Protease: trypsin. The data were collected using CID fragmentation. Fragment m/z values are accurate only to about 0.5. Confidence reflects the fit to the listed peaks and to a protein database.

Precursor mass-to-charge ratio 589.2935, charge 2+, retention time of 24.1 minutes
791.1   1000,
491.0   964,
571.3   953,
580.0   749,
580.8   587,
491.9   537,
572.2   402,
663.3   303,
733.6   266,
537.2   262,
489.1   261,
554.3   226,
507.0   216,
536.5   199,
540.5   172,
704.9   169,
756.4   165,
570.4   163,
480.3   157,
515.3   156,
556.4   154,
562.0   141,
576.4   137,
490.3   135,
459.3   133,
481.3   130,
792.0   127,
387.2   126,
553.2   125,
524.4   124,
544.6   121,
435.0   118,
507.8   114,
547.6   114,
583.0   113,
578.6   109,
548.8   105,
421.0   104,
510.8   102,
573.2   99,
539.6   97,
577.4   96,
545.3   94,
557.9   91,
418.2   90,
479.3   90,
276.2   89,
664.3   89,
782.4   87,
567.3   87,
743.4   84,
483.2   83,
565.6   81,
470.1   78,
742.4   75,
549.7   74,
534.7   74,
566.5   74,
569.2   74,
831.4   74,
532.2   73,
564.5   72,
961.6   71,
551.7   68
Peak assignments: {"y2": 276.2, "y4": 418.2, "y5": 489.1, "y6": 576.4, "y7": 663.3, "y8": 791.1, "y10": 961.6, "b4": 387.2, "b5": 515.3, "b9": 831.4, "b8-H2O": 742.4, "prec-H2O++": 580.0, "y7 isotope": 664.3, "y8 isotope": 792.0}
Sequence: DTGLQSSAAATR
Est. probability: 99%
Other possibilities: none
Mods: none; Formula: C46H80N16O20; Theoretical neutral mass: 1176.5735 Da; Precursor mass error: -0.9 ppm; Cleavages seen: 8 of 11; Observed mass: 1176.572 Da; Order not fixed by the main ion series: D1-T2, G3-L4, T11-R12